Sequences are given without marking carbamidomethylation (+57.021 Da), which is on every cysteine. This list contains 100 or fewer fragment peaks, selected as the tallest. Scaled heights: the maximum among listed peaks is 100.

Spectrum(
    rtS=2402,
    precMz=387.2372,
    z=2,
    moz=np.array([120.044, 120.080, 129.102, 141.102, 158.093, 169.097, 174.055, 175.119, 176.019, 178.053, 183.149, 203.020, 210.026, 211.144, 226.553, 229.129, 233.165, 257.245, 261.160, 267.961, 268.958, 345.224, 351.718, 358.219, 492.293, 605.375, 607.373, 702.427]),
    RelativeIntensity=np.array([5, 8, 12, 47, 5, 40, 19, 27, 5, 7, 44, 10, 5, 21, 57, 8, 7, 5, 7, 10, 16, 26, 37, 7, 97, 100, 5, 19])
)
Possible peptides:
#1 APLFVAR, probability 0.50
#2 APIFVAR, probability 0.50
These differ only by I and L, which have the same mass.
Observed mass: 772.460 Da
Annotated peaks, taking the likeliest candidate: 120.080 -> imm. F, 141.102 -> a2, 158.093 -> y1-NH3, 169.097 -> b2, 175.119 -> y1, 183.149 -> internal PL-CO, 211.144 -> internal PL, 229.129 -> y2-NH3, 233.165 -> internal LF-CO, 261.160 -> internal LF, 345.224 -> y3, 351.718 -> y6++, 492.293 -> y4, 605.375 -> y5, 702.427 -> y6

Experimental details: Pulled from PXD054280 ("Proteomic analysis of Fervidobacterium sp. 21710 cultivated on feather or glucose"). Digestion of the proteins employed trypsin. What were the spectra measured on? Orbitrap Exploris 480.